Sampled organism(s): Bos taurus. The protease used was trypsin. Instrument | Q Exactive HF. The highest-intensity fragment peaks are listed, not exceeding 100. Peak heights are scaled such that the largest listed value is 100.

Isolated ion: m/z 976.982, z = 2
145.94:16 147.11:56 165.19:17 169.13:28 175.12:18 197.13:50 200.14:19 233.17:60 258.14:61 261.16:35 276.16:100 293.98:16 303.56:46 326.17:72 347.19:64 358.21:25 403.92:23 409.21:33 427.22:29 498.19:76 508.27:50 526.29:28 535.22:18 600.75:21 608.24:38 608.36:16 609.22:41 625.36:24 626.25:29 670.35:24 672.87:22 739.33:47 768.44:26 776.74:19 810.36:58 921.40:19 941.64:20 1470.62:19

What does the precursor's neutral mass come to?
(m/z − 1.00728) × 2 = 1951.949 Da.

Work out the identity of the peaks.
y1+ +K 147.11; y2+ +E 276.16; y3+ +A 347.19; y4+ +C[Trioxidation] 498.19; y5+ +Q 626.25; y6+ +I 739.33; y7+ +A 810.36; b2+ +IF 261.16; b3+ +P 358.21; y2-H2O+ 258.14; y5-H2O+ 608.24; y5-NH3+ 609.22; y8-H2O+ 921.40; b7-H2O+ 768.44; a2+ 233.17; internal PV-CO 169.13; internal PV 197.13; internal PVE 326.17; internal PVET 427.22; internal PVETVV 625.36

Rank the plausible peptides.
{"IFPVETVVEEAIQC[Trioxidation]AEK": "90%"}

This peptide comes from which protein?
Enoyl-CoA hydratase, mitochondrial (ECHS1, Q58DM8), residues 212 to 228; the same sequence is also encoded elsewhere (other genes: 1).